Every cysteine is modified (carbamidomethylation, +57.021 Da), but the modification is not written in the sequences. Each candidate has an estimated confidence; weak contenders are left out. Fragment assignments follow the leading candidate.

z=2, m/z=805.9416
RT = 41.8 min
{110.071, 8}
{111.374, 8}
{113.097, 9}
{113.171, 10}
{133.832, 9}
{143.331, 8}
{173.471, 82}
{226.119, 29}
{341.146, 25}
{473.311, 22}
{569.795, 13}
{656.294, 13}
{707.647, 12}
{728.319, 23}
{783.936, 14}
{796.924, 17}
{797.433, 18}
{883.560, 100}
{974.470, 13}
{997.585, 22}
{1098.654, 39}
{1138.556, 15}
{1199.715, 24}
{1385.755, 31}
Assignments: {"473.311": "y(5)", "883.560": "y(9)", "997.585": "y(10) +N", "1098.654": "y(11) +T", "1199.715": "y(12) +T", "1385.755": "y(14) +DA", "226.119": "b(2) +PQ", "341.146": "b(3) +D", "728.319": "b(7)", "1138.556": "b(11)", "796.924": "prec-H2O 2+", "797.433": "prec-NH3 2+"}
Peptide call: PQDATTNPSLILAAAK, 90%
Modifications: none | Precursor mass error: +0.7 ppm | From protein: Transaldolase (tal1, B6K6D4) | Species: Schizosaccharomyces japonicus

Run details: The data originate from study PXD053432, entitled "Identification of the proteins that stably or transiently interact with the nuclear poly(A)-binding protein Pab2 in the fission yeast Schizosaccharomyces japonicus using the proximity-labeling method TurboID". Derived from Schizosaccharomyces japonicus. Recorded for this sample: material: vegetative cells; genotype: parental strain (untagged); treatment: no bait (parental control); extract: streptavidin enrichment of biotinylated proteins. Digestion protease: trypsin. Measured on Orbitrap Fusion (HCD).